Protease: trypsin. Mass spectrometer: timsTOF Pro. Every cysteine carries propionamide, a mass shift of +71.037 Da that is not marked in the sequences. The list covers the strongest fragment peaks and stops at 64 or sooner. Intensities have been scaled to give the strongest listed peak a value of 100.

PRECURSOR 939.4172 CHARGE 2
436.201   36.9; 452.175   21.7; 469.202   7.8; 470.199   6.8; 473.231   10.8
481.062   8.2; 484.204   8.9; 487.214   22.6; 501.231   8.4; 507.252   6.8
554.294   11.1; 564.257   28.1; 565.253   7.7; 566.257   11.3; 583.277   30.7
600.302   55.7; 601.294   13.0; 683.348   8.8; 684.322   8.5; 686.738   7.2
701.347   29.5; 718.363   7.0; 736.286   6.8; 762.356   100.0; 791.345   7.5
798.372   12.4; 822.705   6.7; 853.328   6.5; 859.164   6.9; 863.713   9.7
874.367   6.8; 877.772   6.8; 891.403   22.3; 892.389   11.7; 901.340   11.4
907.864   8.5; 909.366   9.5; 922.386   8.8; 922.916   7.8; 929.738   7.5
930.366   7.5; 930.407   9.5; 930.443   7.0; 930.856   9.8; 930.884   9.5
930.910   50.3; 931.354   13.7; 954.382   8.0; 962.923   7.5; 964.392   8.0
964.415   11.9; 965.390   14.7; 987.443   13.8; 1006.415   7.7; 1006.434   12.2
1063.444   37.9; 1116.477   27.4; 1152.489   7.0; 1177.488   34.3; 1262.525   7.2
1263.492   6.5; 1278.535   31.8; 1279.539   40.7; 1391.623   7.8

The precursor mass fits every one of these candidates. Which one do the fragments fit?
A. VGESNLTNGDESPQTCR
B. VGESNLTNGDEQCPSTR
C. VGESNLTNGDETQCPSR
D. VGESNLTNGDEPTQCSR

D, i.e. VGESNLTNGDEPTQCSR.

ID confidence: confident, 99%
Ions assigned:
* 762.356 = y6
* 600.302 = b6
* 930.910 = p-NH3++
* 1279.539 = y11 13C
* 1063.444 = y9
* 436.201 = y3
* 1177.488 = y10
* 1278.535 = y11
* 583.277 = b6-NH3
* 701.347 = b7
* 564.257 = y4
* 1116.477 = b11
* 487.214 = b5
* 891.403 = y7
* 987.443 = b10
* 798.372 = b8-NH3
* 1006.434 = y8
* 930.407 = p-H2O++
* 683.348 = b7-H2O
* 684.322 = b7-NH3
* 1391.623 = y12
* 469.202 = b5-H2O
* 874.367 = y7-NH3